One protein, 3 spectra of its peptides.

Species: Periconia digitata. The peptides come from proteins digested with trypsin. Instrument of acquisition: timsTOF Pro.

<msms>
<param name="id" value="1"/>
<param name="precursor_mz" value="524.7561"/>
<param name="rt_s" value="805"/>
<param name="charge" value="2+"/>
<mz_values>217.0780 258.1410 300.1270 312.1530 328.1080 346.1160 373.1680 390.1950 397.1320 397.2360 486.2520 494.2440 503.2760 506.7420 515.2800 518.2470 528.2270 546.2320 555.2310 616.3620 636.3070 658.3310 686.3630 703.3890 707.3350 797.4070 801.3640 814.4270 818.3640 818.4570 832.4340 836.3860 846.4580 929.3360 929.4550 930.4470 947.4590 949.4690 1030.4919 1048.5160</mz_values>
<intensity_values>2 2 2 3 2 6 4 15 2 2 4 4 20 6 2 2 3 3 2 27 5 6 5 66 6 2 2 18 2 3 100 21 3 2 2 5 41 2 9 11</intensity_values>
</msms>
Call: TDESLINEK - very strong
Matched peaks:
217.08 → b2
258.14 → y2-H2O
328.11 → b3-H2O
346.12 → b3
373.17 → y3-NH3
390.20 → y3
486.25 → y4-NH3
503.28 → y4
528.23 → b5-H2O
546.23 → b5
616.36 → y5
686.36 → y6-NH3
703.39 → y6
814.43 → y7-H2O
832.43 → y7
929.46 → y8-H2O
930.45 → y8-NH3
947.46 → y8

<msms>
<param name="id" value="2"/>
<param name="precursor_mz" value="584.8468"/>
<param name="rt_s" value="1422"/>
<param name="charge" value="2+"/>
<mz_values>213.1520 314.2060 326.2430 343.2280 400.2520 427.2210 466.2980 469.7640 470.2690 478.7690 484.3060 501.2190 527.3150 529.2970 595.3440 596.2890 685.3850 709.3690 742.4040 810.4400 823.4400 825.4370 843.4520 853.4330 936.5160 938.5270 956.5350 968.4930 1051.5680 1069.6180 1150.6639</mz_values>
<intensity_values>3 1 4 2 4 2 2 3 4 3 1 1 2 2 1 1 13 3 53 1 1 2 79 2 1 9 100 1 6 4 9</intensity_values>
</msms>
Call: VILTGVGEGPVK - very strong
Matched peaks:
326.24 → b3
343.23 → y3
400.25 → y4
466.30 → b5-H2O
469.76 → y10-H2O++
478.77 → y10++
484.31 → b5
529.30 → y5
685.39 → y7
742.40 → y8
825.44 → y9-H2O
843.45 → y9
938.53 → y10-H2O
956.54 → y10
1069.62 → y11

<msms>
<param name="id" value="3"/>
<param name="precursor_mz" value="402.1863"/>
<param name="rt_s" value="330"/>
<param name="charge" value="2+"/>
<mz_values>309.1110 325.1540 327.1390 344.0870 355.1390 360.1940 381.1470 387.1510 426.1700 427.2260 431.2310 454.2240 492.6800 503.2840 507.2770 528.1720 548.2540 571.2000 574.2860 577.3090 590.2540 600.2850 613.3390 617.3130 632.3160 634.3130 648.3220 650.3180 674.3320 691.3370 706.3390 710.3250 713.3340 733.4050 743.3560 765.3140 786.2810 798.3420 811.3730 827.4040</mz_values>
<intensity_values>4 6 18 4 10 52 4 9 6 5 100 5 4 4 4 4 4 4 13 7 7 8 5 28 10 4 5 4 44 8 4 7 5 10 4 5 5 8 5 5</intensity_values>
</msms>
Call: EGWAGQR - strong
Matched peaks:
355.14 → b3-H2O
360.19 → y3
426.17 → b4-H2O
431.23 → y4
600.29 → y5-NH3
617.31 → y5
674.33 → y6

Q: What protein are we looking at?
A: Diphosphomevalonate decarboxylase (PDIGIT_LOCUS11782, A0A9W4UPK1).

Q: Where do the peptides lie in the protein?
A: EGWAGQR (333-339), VILTGVGEGPVK (371-382), TDESLINEK (383-391).

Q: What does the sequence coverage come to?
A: Coverage by residue: 28 of 399 (7%).